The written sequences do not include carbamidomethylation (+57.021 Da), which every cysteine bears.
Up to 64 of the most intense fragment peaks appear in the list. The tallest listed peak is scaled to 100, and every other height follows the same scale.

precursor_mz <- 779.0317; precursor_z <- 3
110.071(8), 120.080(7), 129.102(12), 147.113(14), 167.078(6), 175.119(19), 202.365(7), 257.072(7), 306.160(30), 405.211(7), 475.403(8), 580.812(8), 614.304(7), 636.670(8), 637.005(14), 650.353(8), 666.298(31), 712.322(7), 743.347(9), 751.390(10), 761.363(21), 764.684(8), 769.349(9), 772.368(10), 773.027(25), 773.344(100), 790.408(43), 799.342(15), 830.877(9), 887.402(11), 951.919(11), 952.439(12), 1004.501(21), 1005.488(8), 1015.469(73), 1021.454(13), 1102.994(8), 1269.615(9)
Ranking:
#1 IYREIDVDRSGTMNSYEMR - 90%
Calculated monoisotopic mass: 2334.0733 Da
Mass error: +0.0 ppm
Matched intensity: 65%
Cleavages seen: 8 of 18
Observed mass: 2334.073 Da
What each peak is:
175.119  y1
306.160  y2
580.812  b9++
666.298  y11++
773.027  precursor-H2O+++
773.344  y13++
790.408  b6
799.342  y6
887.402  y15++
951.919  y16++
1004.501  b8
1015.469  b17++
1021.454  y17-NH3++
1102.994  y18-NH3++

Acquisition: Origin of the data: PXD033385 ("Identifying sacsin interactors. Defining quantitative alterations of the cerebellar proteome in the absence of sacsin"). Species in the dataset: Homo sapiens and Mus musculus. The study asks what sacsin, the protein lost in the neurodegenerative ataxia ARSACS, does in neurons. Endogenous sacsin was immunoprecipitated from SH-SY5Y cells differentiated into neurons, with SACS knockout cells as the negative control, to find its interactors. Label-free proteomics compared cerebella of 5-month-old Sacs knockout and wild-type mice (3 each, each injected twice). Conditions of this sample: strain: C57BL/6; material: cerebellum; genotype: wild type; extract: whole tissue lysate (8 M urea); method: Orbitrap Exploris 480. Protease: trypsin. Peptide fragmentation: HCD.